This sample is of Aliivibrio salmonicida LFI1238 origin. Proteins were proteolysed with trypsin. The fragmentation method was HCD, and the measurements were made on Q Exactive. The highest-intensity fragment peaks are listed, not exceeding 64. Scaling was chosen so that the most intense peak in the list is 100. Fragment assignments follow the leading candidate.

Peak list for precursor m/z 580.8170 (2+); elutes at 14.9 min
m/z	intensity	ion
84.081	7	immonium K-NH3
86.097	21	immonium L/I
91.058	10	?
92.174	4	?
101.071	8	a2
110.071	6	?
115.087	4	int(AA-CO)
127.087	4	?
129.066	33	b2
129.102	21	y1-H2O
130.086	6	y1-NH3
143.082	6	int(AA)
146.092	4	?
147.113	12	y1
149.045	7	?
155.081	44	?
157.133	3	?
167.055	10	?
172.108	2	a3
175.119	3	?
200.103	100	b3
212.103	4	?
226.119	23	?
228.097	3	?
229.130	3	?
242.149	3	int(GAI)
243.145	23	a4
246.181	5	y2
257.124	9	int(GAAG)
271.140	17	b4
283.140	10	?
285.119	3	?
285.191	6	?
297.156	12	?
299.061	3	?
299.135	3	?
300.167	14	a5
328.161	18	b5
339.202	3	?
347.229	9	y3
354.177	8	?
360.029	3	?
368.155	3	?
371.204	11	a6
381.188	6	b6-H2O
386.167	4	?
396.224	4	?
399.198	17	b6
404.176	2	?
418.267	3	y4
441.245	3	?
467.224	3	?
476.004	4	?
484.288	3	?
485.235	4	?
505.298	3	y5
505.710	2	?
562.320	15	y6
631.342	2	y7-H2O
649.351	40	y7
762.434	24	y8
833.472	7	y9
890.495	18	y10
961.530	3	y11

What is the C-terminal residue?
The residue is lysine (K).

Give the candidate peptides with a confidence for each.
AGAAGAISGSATVK
Est. probability: 99%
Next best: none close

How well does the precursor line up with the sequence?
The computed m/z is 580.8171; the error is therefore -0.2 ppm.

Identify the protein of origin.
Tryptophan synthase alpha chain (trpA, B6EJA2), residues 226 to 239.

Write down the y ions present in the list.
y1, y2, y3, y4, y5, y6, y7, y8, y9, y10 and y11.